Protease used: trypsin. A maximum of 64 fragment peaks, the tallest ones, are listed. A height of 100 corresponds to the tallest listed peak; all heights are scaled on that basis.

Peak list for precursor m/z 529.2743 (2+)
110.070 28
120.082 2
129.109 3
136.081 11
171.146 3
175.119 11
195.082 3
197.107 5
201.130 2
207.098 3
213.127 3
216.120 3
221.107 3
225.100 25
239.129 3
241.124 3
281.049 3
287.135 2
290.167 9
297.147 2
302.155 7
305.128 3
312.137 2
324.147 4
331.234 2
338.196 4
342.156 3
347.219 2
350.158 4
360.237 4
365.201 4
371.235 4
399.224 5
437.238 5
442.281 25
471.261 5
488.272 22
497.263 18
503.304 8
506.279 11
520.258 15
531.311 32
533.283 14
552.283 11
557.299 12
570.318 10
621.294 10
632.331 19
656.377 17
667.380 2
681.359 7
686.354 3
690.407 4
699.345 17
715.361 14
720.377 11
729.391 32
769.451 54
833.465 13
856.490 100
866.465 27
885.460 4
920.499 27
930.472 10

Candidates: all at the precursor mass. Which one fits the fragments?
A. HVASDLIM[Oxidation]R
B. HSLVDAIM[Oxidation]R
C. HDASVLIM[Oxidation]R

Answer: B
The number of matched b and y ions is 2 for A, 7 for B and 2 for C.

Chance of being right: 99%
Fragment ions: 110.070 -> imm(H), 175.119 -> y1, 197.107 -> a2, 225.100 -> b2, 302.155 -> y5-18^2, 305.128 -> y2-17, 399.224 -> int(LVDA), 442.281 -> y4-64, 488.272 -> y4-18, 506.279 -> y4, 552.283 -> b5, 656.377 -> y6-64, 720.377 -> y6, 833.465 -> y7, 856.490 -> y8-64, 920.499 -> y8